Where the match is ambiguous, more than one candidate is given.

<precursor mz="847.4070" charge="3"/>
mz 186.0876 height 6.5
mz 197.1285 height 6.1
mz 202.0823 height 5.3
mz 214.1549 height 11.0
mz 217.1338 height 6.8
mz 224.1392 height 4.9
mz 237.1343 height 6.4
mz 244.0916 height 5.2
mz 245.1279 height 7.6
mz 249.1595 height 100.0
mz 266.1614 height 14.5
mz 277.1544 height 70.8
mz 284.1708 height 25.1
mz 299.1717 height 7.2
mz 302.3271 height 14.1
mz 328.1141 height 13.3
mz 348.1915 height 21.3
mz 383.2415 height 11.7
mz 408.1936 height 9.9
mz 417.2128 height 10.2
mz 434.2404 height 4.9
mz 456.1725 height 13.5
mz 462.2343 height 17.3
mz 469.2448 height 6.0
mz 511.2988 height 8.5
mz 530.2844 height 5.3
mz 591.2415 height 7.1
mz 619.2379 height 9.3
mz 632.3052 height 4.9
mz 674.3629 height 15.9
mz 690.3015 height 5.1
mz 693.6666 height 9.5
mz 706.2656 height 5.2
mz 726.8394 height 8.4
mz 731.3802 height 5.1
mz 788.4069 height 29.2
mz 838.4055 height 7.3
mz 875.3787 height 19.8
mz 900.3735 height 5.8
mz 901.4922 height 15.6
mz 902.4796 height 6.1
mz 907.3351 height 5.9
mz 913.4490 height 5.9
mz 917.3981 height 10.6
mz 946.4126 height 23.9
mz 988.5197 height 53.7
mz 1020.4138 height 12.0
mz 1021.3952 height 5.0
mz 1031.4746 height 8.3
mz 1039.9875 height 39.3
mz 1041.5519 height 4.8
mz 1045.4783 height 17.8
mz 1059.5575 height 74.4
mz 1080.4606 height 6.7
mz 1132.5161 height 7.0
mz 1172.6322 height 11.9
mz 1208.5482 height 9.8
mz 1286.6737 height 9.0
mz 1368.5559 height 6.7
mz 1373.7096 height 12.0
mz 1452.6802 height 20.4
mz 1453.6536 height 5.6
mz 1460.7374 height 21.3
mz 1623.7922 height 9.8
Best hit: YLANPDDQYSSNIASLNYQVHK
Estimated probability: 99%
Runners-up: none
Formula: C112H166N30O38; Calculated mass: 2539.1979 Da; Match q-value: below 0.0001; Species: Giardia duodenalis; Observed mass: 2539.199 Da
Explained peaks: 186.0876 -> int. AN, 202.0823 -> int. SN, 237.1343 -> int. VH, 244.0916 -> int. DQ, 249.1595 -> a2, 266.1614 -> y2-H2O, 277.1544 -> b2, 284.1708 -> y2, 299.1717 -> int. LAN, 328.1141 -> int. PDD, 348.1915 -> b3, 383.2415 -> y3, 434.2404 -> a4, 456.1725 -> int. PDDQ, 462.2343 -> b4, 511.2988 -> y4, 530.2844 -> y9(2+), 619.2379 -> int. PDDQY, 674.3629 -> y5, 706.2656 -> int. PDDQYS, 788.4069 -> y6, 900.3735 -> b8-NH3, 901.4922 -> y7, 917.3981 -> b8, 988.5197 -> y8, 1031.4746 -> y18-NH3(2+), 1039.9875 -> y18(2+), 1041.5519 -> y9-H2O, 1059.5575 -> y9, 1080.4606 -> b9, 1132.5161 -> y20(2+), 1172.6322 -> y10, 1286.6737 -> y11, 1368.5559 -> b12, 1373.7096 -> y12, 1460.7374 -> y13, 1623.7922 -> y14
Likely interfering peptide: QLPFYVAGQSC[Carbamidomethyl]PNGR/2 at m/z 847.41, with 690.3015 -> y6, 875.3787 -> y8, 946.4126 -> y9, 1045.4783 -> y10, 1208.5482 -> y11

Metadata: Species: Giardia duodenalis assemblage B. Protease for the digest: trypsin. These are HCD spectra acquired on Q Exactive HF.